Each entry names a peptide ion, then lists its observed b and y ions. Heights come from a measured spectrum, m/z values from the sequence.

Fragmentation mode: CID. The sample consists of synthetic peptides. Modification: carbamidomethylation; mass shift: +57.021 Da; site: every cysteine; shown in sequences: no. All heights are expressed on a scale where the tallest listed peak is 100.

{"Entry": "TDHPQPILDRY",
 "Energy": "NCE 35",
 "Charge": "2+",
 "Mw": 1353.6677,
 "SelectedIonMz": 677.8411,
 "ions": [[1173.601, 2, "b10"], [1138.600, 1, "y9"], [1017.500, 11, "b9"], [1001.541, 100, "y8"], [904.489, 8, "y7"], [902.473, 3, "b8"], [789.389, 4, "b7"], [776.430, 48, "y6"], [627.317, 3, "y10^2+"], [587.304, 23, "b10^2+"], [579.252, 17, "b5"], [569.804, 61, "y9^2+"], [566.293, 5, "y4"], [509.254, 2, "b9^2+"], [501.274, 13, "y8^2+"], [453.209, 4, "y3"], [451.740, 3, "b8^2+"], [451.194, 2, "b4"], [395.198, 2, "b7^2+"], [354.141, 23, "b3"], [338.182, 14, "y2"]]}

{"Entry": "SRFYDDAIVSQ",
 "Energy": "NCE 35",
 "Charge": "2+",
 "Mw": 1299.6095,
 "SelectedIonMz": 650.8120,
 "ions": [[1154.548, 24, "b10"], [1067.516, 100, "b9"], [1057.484, 2, "y9"], [968.447, 62, "b8"], [855.363, 10, "b7"], [784.326, 3, "b6"], [747.352, 3, "y7"], [669.299, 3, "b5"], [632.325, 26, "y6"], [607.296, 6, "y10^2+"], [577.777, 30, "b10^2+"], [554.272, 4, "b4"], [534.261, 12, "b9^2+"], [517.298, 4, "y5"], [484.727, 4, "b8^2+"], [446.261, 8, "y4"], [428.185, 2, "b7^2+"], [392.667, 10, "b6^2+"], [391.209, 2, "b3"], [333.177, 20, "y3"], [244.140, 2, "b2"], [234.108, 47, "y2"]]}

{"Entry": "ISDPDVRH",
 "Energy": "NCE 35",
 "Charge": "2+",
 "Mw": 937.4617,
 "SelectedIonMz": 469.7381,
 "ions": [[825.385, 16, "y7"], [783.400, 14, "b7"], [738.353, 29, "y6"], [627.298, 3, "b6"], [623.326, 100, "y5"], [528.230, 4, "b5"], [526.273, 4, "y4"], [413.203, 29, "b4"], [411.246, 23, "y3"], [392.203, 21, "b7^2+"], [369.680, 61, "y6^2+"], [316.150, 30, "b3"], [312.178, 59, "y2"], [263.640, 3, "y4^2+"], [201.123, 17, "b2"], [156.077, 7, "y1"]]}

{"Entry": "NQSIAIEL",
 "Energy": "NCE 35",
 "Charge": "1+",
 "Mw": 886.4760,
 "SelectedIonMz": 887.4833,
 "ions": [[773.440, 2, "y7"], [756.389, 93, "b7"], [645.382, 13, "y6"], [627.346, 100, "b6"], [558.350, 7, "y5"], [514.262, 51, "b5"], [445.266, 3, "y4"], [443.225, 9, "b4"], [374.229, 1, "y3"], [330.141, 4, "b3"]]}

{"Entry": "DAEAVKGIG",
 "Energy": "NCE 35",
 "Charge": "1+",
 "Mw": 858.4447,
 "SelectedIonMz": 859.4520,
 "ions": [[784.420, 100, "b8"], [744.425, 8, "y8"], [673.388, 2, "y7"], [671.336, 14, "b7"], [614.314, 4, "b6"], [544.345, 3, "y6"], [486.219, 21, "b5"], [473.308, 2, "y5"], [387.151, 13, "b4"], [374.240, 6, "y4"], [316.114, 2, "b3"]]}

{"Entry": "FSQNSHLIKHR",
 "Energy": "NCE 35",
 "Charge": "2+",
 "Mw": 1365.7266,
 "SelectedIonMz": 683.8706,
 "ions": [[1192.622, 4, "b10"], [1132.633, 3, "y9"], [1055.563, 23, "b9"], [1004.575, 21, "y8"], [927.468, 62, "b8"], [890.532, 27, "y7"], [814.384, 44, "b7"], [803.500, 40, "y6"], [701.300, 16, "b6"], [666.441, 100, "y5"], [610.336, 36, "y10^2+"], [596.815, 5, "b10^2+"], [566.820, 16, "y9^2+"], [564.241, 7, "b5"], [553.357, 56, "y4"], [528.285, 3, "b9^2+"], [502.791, 15, "y8^2+"], [477.209, 4, "b4"], [445.770, 3, "y7^2+"], [440.273, 75, "y3"], [363.166, 3, "b3"], [312.178, 37, "y2"], [235.108, 1, "b2"]]}

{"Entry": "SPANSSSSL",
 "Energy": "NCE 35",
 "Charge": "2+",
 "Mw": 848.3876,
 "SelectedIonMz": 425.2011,
 "ions": [[718.300, 100, "b8"], [631.268, 32, "b7"], [594.273, 3, "y6"], [544.236, 14, "b6"], [480.230, 14, "y5"], [457.204, 16, "b5"], [393.198, 22, "y4"], [370.172, 14, "b4"], [306.166, 8, "y3"], [256.129, 3, "b3"], [219.134, 24, "y2"], [132.102, 19, "y1"]]}

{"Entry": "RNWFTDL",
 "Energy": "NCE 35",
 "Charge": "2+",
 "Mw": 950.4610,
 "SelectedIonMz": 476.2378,
 "ions": [[820.374, 100, "b6"], [705.347, 93, "b5"], [681.324, 6, "y5"], [604.299, 68, "b4"], [495.245, 18, "y4"], [457.231, 20, "b3"], [410.690, 40, "b6^2+"], [353.177, 3, "b5^2+"], [348.177, 46, "y3"], [302.653, 3, "b4^2+"], [271.151, 6, "b2"], [247.129, 65, "y2"]]}